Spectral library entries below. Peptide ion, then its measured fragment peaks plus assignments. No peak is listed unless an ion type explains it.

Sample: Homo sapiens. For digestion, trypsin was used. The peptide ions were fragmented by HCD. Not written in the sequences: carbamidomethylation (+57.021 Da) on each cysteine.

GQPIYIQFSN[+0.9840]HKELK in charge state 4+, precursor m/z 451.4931
101.071 = 369 [imm. Q]; 102.055 = 168 [imm. E]; 110.071 = 275 [imm. H]; 120.081 = 1000 [imm. F]; 129.102 = 836 [y1-H2O]; 130.086 = 249 [y1-NH3]; 136.075 = 879 [imm. Y]; 147.112 = 426 [y1]; 158.092 = 81 [a2]; 169.061 = 719 [b2-NH3];
186.087 = 868 [b2]; 260.196 = 291 [y2]; 283.140 = 105 [b3]; 318.696 = 90 [y5-H2O++]; 327.699 = 490 [y5++]; 371.227 = 91 [y3-H2O]; 374.207 = 414 [internal-PIY]; 376.206 = 95 [y6-H2O++]; 396.223 = 93 [b4]; 405.213 = 135 [internal-YIQ];
419.724 = 157 [y7-H2O++]; 428.727 = 145 [y7++]; 493.261 = 186 [y8-H2O++]; 502.260 = 157 [y8++]; 517.335 = 164 [y4]; 542.254 = 91 [b5-NH3]; 557.286 = 288 [y9-H2O++]; 557.782 = 449 [y9-NH3++]; 559.286 = 231 [b5]; 566.291 = 75 [y9++];
615.351 = 117 [internal-PIYIQ]; 654.392 = 291 [y5]; 695.359 = 114 [y11-H2O++]; 704.372 = 102 [y11++]; 769.418 = 151 [y6]; 856.455 = 179 [y7]; 1003.517 = 129 [y8]; 1114.549 = 81 [y9-NH3]
Conf.: firm, 99%

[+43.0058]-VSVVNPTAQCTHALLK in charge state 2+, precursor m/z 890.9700
129.103 = 540 [y1-H2O]; 130.086 = 68 [y1-NH3]; 143.082 = 292 [b1]; 147.113 = 203 [y1]; 157.134 = 42 [internal-AL-CO]; 159.112 = 165 [internal-SV-CO]; 185.127 = 36 [internal-AL]; 186.123 = 37 [internal-VN-CO]; 187.108 = 245 [internal-SV]; 199.108 = 40 [internal-PT];
212.103 = 465 [b2-H2O]; 214.118 = 87 [internal-VN]; 230.113 = 488 [b2]; 260.197 = 81 [y2]; 301.187 = 82 [a3]; 311.172 = 1000 [b3-H2O]; 313.186 = 48 [internal-VVN]; 329.182 = 611 [b3]; 373.279 = 61 [y3]; 428.252 = 193 [b4];
581.380 = 63 [y5]; 620.332 = 224 [y11++]; 682.432 = 57 [y6]; 842.457 = 61 [y7]; 970.510 = 58 [y8]; 1041.551 = 50 [y9]; 1142.608 = 47 [y10]; 1221.636 = 46 [y11-H2O]; 1239.653 = 512 [y11]; 1353.695 = 231 [y12];
1452.780 = 65 [y13]
Conf.: firm, 99%

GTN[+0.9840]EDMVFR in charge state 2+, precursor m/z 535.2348
120.081 = 45 [imm. F]; 131.082 = 256 [a2]; 141.066 = 67 [b2-H2O]; 158.093 = 25 [y1-NH3]; 159.077 = 191 [b2]; 175.119 = 173 [y1]; 199.071 = 78 [internal-TN[+0.9840]-H2O]; 217.082 = 203 [internal-TN[+0.9840]]; 227.065 = 19 [internal-N[+0.9840]E-H2O]; 245.076 = 135 [internal-N[+0.9840]E];
247.075 = 26 [internal-DM]; 256.093 = 19 [b3-H2O]; 305.161 = 79 [y2-NH3]; 322.187 = 240 [y2]; 360.104 = 124 [internal-N[+0.9840]ED]; 385.137 = 46 [b4-H2O]; 421.256 = 273 [y3]; 456.202 = 18 [y7++]; 491.145 = 17 [internal-N[+0.9840]EDM]; 497.720 = 16 [y8-H2O++];
500.162 = 16 [b5-H2O]; 506.723 = 27 [y8++]; 526.229 = 99 [parent-H2O++]; 552.296 = 408 [y4]; 667.323 = 939 [y5]; 778.351 = 58 [y6-H2O]; 796.368 = 243 [y6]; 893.379 = 24 [y7-H2O]; 894.369 = 123 [y7-NH3]; 911.393 = 1000 [y7]
Conf.: firm, 99%

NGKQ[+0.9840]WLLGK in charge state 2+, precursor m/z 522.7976
129.103 = 867 [y1-H2O]; 130.088 = 103 [y1-NH3]; 130.108 = 46 [y1-H2O M+1]; 144.079 = 53 [a2]; 147.114 = 278 [y1]; 172.074 = 62 [b2]; 186.125 = 299 [y2-H2O]; 204.135 = 1000 [y2]; 283.142 = 244 [b3-NH3]; 317.220 = 454 [y3];
429.217 = 259 [b4]; 430.302 = 107 [y4]; 616.384 = 335 [y5]; 728.386 = 130 [b6]; 745.429 = 576 [y6]; 841.460 = 129 [b7]; 873.529 = 123 [y7]; 930.542 = 136 [y8]
Conf.: firm, 99%

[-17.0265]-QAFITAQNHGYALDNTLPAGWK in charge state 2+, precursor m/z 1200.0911
110.071 = 36 [imm. H]; 120.081 = 85 [imm. F]; 129.102 = 118 [y1-H2O]; 130.086 = 63 [y1-NH3]; 141.102 = 55 [internal-PA-CO]; 147.113 = 126 [y1]; 159.092 = 133 [imm. W]; 169.097 = 71 [internal-PA]; 197.129 = 26 [internal-IT-H2O]; 215.140 = 36 [internal-IT];
216.114 = 34 [internal-GW-CO]; 224.114 = 30 [internal-NH-CO]; 226.118 = 159 [internal-PAG]; 244.109 = 36 [internal-GW]; 252.109 = 50 [internal-NH]; 315.182 = 29 [y2-H2O]; 316.166 = 32 [y2-NH3]; 330.145 = 54 [b3]; 331.126 = 29 [internal-DNT]; 333.192 = 159 [y2];
390.213 = 289 [y3]; 412.197 = 118 [internal-PAGW]; 415.234 = 125 [a4]; 443.229 = 99 [b4]; 461.249 = 98 [y4]; 526.266 = 220 [b5-H2O]; 544.276 = 163 [b5]; 558.303 = 1000 [y5]; 597.303 = 94 [b6-H2O]; 671.387 = 93 [y6];
772.436 = 38 [y7]; 886.480 = 61 [y8]; 966.481 = 31 [a9]; 994.474 = 97 [b9]; 1001.508 = 36 [y9]; 1034.476 = 27 [b10-NH3]; 1051.497 = 64 [b10]; 1114.593 = 39 [y10]; 1185.631 = 27 [y11]; 1214.556 = 95 [b11];
1268.573 = 37 [b12-NH3]; 1285.592 = 126 [b12]; 1398.685 = 40 [b13]; 1399.687 = 64 [b13 M+1]; 1405.703 = 69 [y13]; 1496.689 = 32 [b14-NH3]; 1513.711 = 91 [b14]; 1542.774 = 49 [y14]; 1656.827 = 30 [y15]; 1710.794 = 42 [b16-H2O];
1841.892 = 30 [b17]; 1842.895 = 45 [b17 M+1]
Conf.: firm, 99%